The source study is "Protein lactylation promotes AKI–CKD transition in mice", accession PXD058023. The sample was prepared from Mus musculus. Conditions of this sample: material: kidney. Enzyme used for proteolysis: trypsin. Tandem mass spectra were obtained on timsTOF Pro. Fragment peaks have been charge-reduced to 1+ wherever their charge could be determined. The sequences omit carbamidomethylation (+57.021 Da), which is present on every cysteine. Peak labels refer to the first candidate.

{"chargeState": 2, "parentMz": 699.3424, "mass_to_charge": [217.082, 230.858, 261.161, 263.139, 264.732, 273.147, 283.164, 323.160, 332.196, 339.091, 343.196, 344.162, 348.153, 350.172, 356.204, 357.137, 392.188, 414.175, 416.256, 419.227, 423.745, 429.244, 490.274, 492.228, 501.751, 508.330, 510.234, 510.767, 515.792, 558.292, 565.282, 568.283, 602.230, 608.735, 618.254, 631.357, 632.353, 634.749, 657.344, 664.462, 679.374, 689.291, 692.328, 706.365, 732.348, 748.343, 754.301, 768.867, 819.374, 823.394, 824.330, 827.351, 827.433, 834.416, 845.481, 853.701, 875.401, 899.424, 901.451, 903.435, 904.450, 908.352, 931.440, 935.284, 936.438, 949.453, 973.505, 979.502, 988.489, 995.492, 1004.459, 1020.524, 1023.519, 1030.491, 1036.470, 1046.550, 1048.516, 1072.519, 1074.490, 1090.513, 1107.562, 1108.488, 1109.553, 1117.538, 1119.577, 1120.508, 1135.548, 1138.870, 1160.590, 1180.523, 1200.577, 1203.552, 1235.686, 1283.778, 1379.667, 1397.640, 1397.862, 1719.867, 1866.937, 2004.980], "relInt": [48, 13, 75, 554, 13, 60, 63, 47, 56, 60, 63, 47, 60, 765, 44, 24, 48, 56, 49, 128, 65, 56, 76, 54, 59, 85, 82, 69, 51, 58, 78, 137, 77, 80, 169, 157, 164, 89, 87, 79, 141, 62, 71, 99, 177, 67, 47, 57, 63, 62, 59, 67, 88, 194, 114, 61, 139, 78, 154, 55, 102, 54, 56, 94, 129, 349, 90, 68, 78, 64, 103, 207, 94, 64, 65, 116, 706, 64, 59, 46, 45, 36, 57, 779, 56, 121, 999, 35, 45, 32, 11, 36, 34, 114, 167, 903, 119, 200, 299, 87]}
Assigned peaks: 263.139 y2, 350.172 y3, 692.328 y6, 261.161 b2, 332.196 b3, 492.228 b4, 706.365 b5, 834.416 b6, 949.453 b7, 1048.516 b8, 1135.548 b9, 568.283 b9^2+, 1120.508 y9-NH3, 931.440 b7-H2O, 1030.491 b8-H2O, 1117.538 b9-H2O, 1020.524 a8, 343.196 int K[hydroxyisobutyryl]Q, 618.254 int CK[hydroxyisobutyryl]QD
Best match: LFACK[hydroxyisobutyryl]QDVSPF 0.90
Modifications: hydroxyisobutyrylation on K5; Molecular formula: C64H96N14O19S; Calculated mass: 1396.6697 Da; Error: +0.4 ppm; Cleavages seen: 8 of 10; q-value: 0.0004; Protein match: Homogentisate 1,2-dioxygenase (Hgd, O09173); Observed mass: 1396.670 Da; Termini: one end was not made by the enzyme; Order not fixed by the main ion series: L1-F2, P10-F11